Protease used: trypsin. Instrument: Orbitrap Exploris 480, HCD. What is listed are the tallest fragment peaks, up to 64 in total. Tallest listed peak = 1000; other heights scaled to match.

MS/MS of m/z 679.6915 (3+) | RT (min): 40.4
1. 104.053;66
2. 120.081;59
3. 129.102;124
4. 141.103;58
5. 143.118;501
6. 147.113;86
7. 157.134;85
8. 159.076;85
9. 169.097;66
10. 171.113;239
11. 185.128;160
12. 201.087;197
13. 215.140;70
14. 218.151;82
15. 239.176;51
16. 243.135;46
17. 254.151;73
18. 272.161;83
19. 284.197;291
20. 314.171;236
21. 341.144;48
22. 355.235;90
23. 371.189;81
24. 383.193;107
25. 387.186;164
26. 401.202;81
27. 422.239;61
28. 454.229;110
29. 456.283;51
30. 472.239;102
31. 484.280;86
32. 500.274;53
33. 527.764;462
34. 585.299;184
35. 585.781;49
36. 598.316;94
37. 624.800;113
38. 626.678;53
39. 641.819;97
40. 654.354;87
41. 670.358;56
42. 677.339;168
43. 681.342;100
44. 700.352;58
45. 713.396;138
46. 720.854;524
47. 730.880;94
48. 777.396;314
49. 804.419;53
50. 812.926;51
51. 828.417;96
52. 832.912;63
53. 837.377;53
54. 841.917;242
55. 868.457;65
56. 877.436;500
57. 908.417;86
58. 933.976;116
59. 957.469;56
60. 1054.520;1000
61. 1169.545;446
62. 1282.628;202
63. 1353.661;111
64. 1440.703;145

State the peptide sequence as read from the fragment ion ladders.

From precursor m/z 679.6915 and charge 3+, the neutral mass comes to 2036.053 Da.

We read the y series from the C-terminus, starting from water plus a proton (19.018):
y1 147.113: +128.095 = K
y2 218.151: +71.038 = A
y4 422.239: +204.088 = possibly F + G (order not shown)
y5 585.299: +163.060 = Y
y6 713.396: +128.097 = K
y7 828.417: +115.021 = D
y8 957.469: +129.052 = E
y9 1054.520: +97.051 = P
y10 1169.545: +115.025 = D
y11 1282.628: +113.083 = L/I
y12 1353.661: +71.033 = A
y13 1440.703: +87.042 = S
Between the last y ion and the whole peptide (MH+): 596.36 = a gap that this step does not resolve

b ladder (N-terminus first), start = proton (1.007):
b2 171.113: +170.106 = possibly A + V, or G + L/I (order not shown)
b3 284.197: +113.084 = L/I
b4 355.235: +71.038 = A
b5 484.280: +129.045 = E

Given the precursor mass, the b ion at 484.280 and the y ion at 1440.703 break bonds that are 113.08 apart: L/I

Together the steps give [170.106 Da]LAELSALDPEDKY[204.088 Da]AK, with each open stretch written as its mass. I and L are not distinguished.

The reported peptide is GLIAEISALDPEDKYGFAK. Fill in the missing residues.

- GL: calculated 170.106, observed 170.106
- GF: calculated 204.090, observed 204.088
Peptide mass: 2036.047 Da (calculated).

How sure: 0.99
Interpreted peaks: 1054.520 is y9, 720.854 is y13^2, 143.118 is a2, 877.436 is y16^2, 527.764 is y9^2, 1169.545 is y10, 777.396 is y14^2, 284.197 is b3, 841.917 is y15^2, 171.113 is b2, 314.171 is int. IAE, 1282.628 is y11, 201.087 is int. AE, 585.299 is y5, 677.339 is y12^2, 387.186 is int. SALD, 185.128 is int. IA, 1440.703 is y13, 713.396 is y6, 129.102 is y1-H2O, 933.976 is y17^2, 1353.661 is y12, 641.819 is y11^2, 828.417 is y7, 355.235 is b4, 147.113 is y1, 484.280 is b5, 157.134 is int. IA-CO, 159.076 is int. SA, 272.161 is int. ISA, 218.151 is y2, 401.202 is int. AEIS, 254.151 is int. ISA-H2O, 215.140 is int. EI-CO, 832.912 is y15-H2O^2, 422.239 is y4, 120.081 is immonium F, 957.469 is y8, 456.283 is a5, 243.135 is int. EI